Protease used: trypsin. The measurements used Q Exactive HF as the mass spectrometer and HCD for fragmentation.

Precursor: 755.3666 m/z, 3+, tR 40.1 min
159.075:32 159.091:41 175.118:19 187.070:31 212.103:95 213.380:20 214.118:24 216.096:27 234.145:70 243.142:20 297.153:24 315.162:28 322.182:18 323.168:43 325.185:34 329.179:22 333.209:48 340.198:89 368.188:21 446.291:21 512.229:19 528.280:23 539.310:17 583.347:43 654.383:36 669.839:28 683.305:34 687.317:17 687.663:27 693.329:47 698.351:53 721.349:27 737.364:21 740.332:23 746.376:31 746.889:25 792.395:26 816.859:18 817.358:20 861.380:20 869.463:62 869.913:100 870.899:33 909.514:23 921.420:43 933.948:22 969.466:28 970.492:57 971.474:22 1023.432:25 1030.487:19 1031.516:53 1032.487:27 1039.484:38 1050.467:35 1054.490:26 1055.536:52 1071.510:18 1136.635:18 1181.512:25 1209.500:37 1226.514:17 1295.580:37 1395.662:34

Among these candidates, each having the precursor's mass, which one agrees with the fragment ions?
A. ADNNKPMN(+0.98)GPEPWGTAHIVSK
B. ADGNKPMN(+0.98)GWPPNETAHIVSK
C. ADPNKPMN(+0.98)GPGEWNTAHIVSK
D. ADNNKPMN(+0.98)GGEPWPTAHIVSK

Answer: C
Matched ions (b and y): 6 for A, 6 for B, 13 for C and 7 for D.

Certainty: fairly confident
Peak identities:
159.075 → a2
159.091 → Imm-W
187.070 → b2
212.103 → int(GPG)
234.145 → y2
322.182 → int(AHI)
333.209 → y3
446.291 → y4
512.229 → b10^2
528.280 → y9^2
583.347 → y5
654.383 → y6
669.839 → y12^2
698.351 → y13^2
861.380 → y16-NH3^2
869.463 → y8
869.913 → y16^2
933.948 → y17^2
1023.432 → b10
1030.487 → y19-H2O^2
1039.484 → y19^2
1050.467 → b20-H2O^2
1055.536 → y9
1181.512 → a12
1209.500 → b12
1395.662 → y13